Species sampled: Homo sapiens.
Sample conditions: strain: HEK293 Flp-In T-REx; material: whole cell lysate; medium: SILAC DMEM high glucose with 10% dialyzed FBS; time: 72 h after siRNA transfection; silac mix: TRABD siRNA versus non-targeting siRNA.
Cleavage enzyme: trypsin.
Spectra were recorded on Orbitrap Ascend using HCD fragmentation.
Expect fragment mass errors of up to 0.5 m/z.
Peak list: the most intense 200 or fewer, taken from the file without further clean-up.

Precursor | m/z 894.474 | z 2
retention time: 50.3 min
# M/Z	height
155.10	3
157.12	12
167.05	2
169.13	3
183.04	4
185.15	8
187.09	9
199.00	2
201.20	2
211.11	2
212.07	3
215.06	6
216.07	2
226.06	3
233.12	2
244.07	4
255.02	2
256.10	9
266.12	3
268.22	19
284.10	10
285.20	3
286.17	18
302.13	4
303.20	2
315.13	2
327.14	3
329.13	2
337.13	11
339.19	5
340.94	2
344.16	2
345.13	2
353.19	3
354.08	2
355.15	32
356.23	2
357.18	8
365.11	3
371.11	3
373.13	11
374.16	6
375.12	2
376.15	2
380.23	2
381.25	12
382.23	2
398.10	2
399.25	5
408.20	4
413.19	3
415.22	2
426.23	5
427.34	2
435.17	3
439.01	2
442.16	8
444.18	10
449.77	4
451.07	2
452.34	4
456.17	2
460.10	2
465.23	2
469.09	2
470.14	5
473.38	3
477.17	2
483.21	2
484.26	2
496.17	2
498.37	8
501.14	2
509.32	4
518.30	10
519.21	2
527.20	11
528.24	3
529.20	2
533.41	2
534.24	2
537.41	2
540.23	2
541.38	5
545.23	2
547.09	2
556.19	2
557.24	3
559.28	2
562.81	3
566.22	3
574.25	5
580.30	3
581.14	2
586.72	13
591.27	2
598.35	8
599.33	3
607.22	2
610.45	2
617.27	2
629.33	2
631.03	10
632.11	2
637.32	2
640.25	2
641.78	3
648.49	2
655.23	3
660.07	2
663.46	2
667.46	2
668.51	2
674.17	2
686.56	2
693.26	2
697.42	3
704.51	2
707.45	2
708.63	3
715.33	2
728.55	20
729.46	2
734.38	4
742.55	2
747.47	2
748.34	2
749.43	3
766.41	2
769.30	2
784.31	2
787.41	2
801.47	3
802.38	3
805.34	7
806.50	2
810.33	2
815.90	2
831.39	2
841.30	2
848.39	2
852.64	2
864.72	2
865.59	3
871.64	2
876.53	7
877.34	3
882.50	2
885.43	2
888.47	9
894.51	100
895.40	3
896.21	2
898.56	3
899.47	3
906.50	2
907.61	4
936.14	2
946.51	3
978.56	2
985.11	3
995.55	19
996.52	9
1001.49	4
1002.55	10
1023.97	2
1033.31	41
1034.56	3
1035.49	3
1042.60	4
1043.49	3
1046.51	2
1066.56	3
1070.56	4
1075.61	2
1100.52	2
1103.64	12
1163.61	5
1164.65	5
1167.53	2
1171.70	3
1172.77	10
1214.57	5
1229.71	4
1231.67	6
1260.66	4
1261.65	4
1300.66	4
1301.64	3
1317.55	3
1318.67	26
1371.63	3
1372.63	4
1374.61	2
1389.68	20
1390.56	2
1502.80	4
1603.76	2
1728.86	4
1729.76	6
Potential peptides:
* AITIASQTNC(cam)PLYVTK(+8) (99%)
Modifications: carbamidomethylation on C10 and a heavy SILAC label on K16
Calculated mass: 1786.9379 Da
Intensity explained: 28%
Bond coverage: 13 of 15
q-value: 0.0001
Protein: Dihydropyrimidinase-related protein 3 (DPYSL3, Q14195)
Organism: Homo sapiens
Fragment ions: y1 155.10, a2 157.12, b2-H2O 167.05, b2 185.15, y2 256.10, b3-H2O 268.22, b3 286.17, y3 355.15, y3 M+1 356.23, b4-H2O 381.25, b4-H2O M+1 382.23, b4 399.25, b5-H2O 452.34, y4 518.30, y4 M+1 519.21, b6 557.24, b7-H2O 667.46, y6 728.55, y6 M+1 729.46, b9-H2O 882.50, y7 888.47, y8 1002.55, y9 1103.64, y10-NH3 1214.57, y10 1231.67, y11-H2O 1300.66, y11 1318.67, y12-H2O 1371.63, y12-NH3 1372.63, y12 1389.68, y12 M+1 1390.56, y13 1502.80, y14 1603.76